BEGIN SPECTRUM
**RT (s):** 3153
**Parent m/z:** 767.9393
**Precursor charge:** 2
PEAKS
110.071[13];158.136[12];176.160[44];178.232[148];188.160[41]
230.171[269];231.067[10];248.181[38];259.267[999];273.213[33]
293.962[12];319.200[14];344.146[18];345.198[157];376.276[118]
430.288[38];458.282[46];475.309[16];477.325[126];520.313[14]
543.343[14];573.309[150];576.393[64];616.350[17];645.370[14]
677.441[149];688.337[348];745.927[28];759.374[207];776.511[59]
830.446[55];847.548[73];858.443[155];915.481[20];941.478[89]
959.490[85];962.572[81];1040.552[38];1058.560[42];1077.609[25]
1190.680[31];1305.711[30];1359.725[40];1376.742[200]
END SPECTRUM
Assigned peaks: [(688.337, "b4"), (230.171, "cleaved tag"), (759.374, "b5"), (345.198, "b1"), (858.443, "b6"), (573.309, "b3"), (677.441, "y4"), (477.325, "y2"), (376.276, "y1"), (941.478, "b7-H2O"), (959.490, "b7"), (962.572, "y7"), (847.548, "y6"), (576.393, "y3"), (776.511, "y5"), (830.446, "a6"), (458.282, "b2"), (1058.560, "b8"), (430.288, "a2"), (1040.552, "b8-H2O"), (1190.680, "y9"), (1077.609, "y8"), (344.146, "int LDD")]
Interpretation: (tmt)-DLDDAVTVTK(tmt)
Confidence in the match: 99%
Next best: none found
Modifications: a TMT 6/10/11-plex tag on the N-terminus and a TMT 6/10/11-plex tag on K10
Theoretical neutral mass: 1533.8656 Da
Error: -1.0 ppm
Source protein: Ribonuclease R (rnr, O32231)
Residues: 266-275
Taxon: Bacillus subtilis
Observed mass: 1533.864 Da

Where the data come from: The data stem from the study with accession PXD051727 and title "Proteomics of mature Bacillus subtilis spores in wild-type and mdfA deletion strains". The biological material was derived from Bacillus subtilis PY79. The sample: strain: PY79; material: mature spores; extract: high pH reversed-phase peptide fraction; fraction: 3. Proteolytic enzyme: trypsin. Mass spectrometer used: Orbitrap Fusion.